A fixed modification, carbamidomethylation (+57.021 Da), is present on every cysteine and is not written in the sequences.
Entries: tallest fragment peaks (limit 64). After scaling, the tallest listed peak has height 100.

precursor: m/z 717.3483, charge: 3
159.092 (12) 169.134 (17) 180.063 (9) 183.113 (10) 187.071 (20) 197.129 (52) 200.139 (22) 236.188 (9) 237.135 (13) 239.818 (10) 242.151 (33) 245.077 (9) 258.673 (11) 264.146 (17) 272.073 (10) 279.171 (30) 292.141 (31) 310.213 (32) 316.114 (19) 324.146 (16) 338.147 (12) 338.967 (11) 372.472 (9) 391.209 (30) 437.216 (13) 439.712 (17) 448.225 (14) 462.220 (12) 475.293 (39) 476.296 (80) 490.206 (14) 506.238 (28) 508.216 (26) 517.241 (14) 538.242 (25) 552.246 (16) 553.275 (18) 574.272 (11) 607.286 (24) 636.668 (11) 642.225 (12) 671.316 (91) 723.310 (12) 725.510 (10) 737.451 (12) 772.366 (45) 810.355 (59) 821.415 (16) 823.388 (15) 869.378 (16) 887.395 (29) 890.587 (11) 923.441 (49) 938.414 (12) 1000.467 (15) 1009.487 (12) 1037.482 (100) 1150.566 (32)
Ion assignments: 517.241 y(4), 671.316 y(6) +PG, 772.366 y(7) +T, 887.395 y(8) +D, 1000.467 y(9) +I, 538.242 b(4), 810.355 b(7) +GTN, 923.441 b(8) +I, 462.220 b(8)^2, 1037.482 b(9) +N, 1150.566 b(10) +I, 869.378 y(8)-H2O, 1009.487 a(9), 292.141 PGH internal, 391.209 PGHV internal, 506.238 PGHVD internal, 159.092 imm(W)
Rank 1: VDWHGTNINIIDTPGHVDF
Certainty: 0.99
Other candidates: none in contention
Mods: none | Calculated mass: 2149.0229 Da | Bond coverage: 9 of 18 | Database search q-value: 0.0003 | Protein: Elongation factor G, mitochondrial (gfm-1, Q9XV52) | Location: 107-125

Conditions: The sample material stems from Caenorhabditis elegans. The sample: strain: syp-4::ha(ie29); gfp::cosa-1(meIs8); genotype: HA-tagged SYP-4, GFP-tagged COSA-1; material: meiotic nuclei from germline; time: young adult (48 hours after L1); medium: peptone-enriched nematode growth medium with E. coli OP50; treatment: bait: anti-HA antibody (SYP-4::HA); extract: anti-HA immunoprecipitation, in-gel digestion. Digestion was done with chymotrypsin.